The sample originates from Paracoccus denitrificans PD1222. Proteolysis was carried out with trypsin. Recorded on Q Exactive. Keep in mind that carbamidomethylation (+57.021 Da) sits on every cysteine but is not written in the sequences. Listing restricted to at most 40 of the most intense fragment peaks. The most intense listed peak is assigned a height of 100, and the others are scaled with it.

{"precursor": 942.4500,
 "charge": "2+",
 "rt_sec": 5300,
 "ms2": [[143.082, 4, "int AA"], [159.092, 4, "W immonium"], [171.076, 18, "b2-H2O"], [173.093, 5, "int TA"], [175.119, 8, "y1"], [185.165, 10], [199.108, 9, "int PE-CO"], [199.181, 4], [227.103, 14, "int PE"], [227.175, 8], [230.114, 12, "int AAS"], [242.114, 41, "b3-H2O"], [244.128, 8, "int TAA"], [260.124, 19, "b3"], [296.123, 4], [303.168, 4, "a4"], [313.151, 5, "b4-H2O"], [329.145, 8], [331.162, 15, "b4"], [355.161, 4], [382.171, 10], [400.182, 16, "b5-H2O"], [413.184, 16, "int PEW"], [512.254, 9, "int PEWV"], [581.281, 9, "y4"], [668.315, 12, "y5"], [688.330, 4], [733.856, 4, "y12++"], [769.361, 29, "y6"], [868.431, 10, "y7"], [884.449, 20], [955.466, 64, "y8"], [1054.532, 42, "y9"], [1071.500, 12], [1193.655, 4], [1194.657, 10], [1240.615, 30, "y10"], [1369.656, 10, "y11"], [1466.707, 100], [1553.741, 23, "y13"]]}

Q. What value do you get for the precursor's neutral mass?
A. 1882.885 Da; that is (m/z − 1.00728) times 2.

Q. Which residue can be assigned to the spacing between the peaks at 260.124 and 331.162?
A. The residue mass of alanine (A) is 71.037, which matches the gap of 71.038.

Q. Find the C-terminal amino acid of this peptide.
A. That is arginine (R).

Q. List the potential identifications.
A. STAASPEWVSVTSYGWR, 99%

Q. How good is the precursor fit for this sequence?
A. Since the calculated m/z is 942.4498, the error works out to +0.2 ppm.

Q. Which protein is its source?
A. DUF1523 family protein (Pden_3896, A1B8W8), residues 110 to 126.

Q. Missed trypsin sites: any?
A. Missed cleavages: none.